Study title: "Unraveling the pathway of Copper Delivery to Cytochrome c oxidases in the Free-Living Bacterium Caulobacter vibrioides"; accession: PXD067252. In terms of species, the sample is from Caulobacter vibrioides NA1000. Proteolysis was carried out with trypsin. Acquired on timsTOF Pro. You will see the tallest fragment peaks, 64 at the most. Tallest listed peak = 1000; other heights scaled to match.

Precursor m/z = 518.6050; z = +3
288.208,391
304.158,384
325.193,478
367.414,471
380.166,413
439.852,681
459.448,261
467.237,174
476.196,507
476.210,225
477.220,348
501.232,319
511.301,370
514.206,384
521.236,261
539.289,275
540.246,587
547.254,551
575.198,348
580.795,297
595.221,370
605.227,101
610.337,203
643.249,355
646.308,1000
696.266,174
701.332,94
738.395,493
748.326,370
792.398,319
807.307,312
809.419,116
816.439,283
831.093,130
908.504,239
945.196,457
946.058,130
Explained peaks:
y6	646.308
y5	547.254
b7	738.395
y2	304.158
a5	511.301
b8-NH3	792.398
b5	539.289
b9	908.504
y4	476.210
b6	610.337
b8	809.419
Peptide: RDGPLAQAVVAGDER (0.99)
Mods: none; Molecular formula: C64H108N22O23; Calculated monoisotopic mass: 1552.7958 Da; Mass error: -1.7 ppm; Share of listed intensity explained: 32%; Organism: Caulobacter vibrioides; Residues whose order the peaks leave open: R1-L5, G12-D13, E14-R15